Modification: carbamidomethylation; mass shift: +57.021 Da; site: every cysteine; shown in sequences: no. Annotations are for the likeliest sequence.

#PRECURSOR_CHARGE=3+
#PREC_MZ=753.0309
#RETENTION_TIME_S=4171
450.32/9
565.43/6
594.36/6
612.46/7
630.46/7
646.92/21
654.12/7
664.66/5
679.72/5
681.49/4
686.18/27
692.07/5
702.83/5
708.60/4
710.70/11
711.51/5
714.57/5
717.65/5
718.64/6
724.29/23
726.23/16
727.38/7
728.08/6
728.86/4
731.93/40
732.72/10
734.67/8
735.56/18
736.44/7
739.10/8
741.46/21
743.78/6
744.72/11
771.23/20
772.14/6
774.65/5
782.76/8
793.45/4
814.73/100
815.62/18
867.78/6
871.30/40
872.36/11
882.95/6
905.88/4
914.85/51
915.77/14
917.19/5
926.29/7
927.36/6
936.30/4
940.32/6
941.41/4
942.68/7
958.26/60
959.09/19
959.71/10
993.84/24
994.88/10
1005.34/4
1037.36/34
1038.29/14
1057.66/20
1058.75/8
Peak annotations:
y22+++: 724.29
b16++: 735.56
y16++: 814.73
y17++: 871.30
y18++: 914.85
y19++: 958.26
y20++: 993.84
y21++: 1037.36
Top hit: SPSASSLSSM[Oxidation]SSVASSVSSRPSR
Probability correct: 0.90
Modified residues: oxidation on M10
Molecular formula: C88H153N29O38S
Theoretical neutral mass: 2256.0652 Da
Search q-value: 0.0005
From protein: CAP-Gly domain-containing linker protein 1 (CLIP1, P30622)
Stretches of unproven order: S8-S16, V17-R23

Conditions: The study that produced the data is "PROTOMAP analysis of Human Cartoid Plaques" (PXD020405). Organism(s): Homo sapiens. The proteins underwent trypsin digestion. Fragment ions were generated by CID. Fragment masses are of low resolution, good to about 0.5 m/z.